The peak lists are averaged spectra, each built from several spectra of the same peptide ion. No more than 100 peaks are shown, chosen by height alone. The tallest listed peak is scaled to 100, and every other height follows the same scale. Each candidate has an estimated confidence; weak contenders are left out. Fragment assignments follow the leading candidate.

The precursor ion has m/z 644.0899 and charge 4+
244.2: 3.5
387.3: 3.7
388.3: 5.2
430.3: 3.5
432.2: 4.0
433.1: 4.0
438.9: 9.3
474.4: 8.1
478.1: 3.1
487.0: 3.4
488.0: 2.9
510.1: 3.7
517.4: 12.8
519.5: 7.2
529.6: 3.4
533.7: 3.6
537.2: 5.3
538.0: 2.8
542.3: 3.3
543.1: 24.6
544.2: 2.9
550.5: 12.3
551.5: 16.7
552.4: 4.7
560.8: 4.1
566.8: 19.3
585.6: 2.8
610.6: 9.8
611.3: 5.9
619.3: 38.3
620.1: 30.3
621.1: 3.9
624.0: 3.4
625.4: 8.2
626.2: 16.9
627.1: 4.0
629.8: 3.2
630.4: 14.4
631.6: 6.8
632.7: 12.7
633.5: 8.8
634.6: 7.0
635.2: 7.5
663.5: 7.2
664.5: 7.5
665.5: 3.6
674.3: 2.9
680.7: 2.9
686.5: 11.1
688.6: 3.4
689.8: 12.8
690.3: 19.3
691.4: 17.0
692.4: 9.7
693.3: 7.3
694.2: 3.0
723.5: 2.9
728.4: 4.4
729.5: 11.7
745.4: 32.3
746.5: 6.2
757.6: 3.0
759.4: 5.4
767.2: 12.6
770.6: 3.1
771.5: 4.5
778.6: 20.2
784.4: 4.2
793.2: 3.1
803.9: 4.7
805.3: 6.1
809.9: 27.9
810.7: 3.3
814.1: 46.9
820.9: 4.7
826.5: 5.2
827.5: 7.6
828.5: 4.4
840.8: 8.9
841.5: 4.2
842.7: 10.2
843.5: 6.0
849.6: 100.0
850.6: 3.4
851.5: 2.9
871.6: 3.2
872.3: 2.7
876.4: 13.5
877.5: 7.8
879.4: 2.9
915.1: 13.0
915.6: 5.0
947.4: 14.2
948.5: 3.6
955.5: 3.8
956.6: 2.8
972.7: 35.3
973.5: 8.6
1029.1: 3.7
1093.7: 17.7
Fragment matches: b15²⁺ at 849.6; b14²⁺ at 814.1; b17²⁺ at 972.7; y6 at 745.4; b21³⁺ at 809.9; b13²⁺ at 778.6; b15³⁺ or y10²⁺ at 566.8; b19²⁺ at 1093.7; y5 at 630.4; y8 at 947.4; y7 at 876.4; b16²⁺ at 915.1; y4 at 517.4; b20³⁺ at 767.2; b19³⁺ at 729.5; b18³⁺ at 686.5; b16³⁺ at 610.6; y7²⁺ at 438.9; y16³⁺ at 625.4; y8²⁺ at 474.4; y7 13C at 877.5; y5 13C at 631.6; y6 13C at 746.5; y3 at 388.3; y6-NH3 at 728.4; y8 13C at 948.5
Candidate: VLTEEEKKELENLAAMDLELQK
Conf.: near certain
PTMs: none; Formula: C111H189N27O40S; Explained intensity: 49%; Protein: Secretogranin-1 (Chgb, O35314)

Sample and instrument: Biological source: Rattus norvegicus. Peptides were fragmented with CID. Fragments were measured at unit resolution, so match them within 0.5 m/z.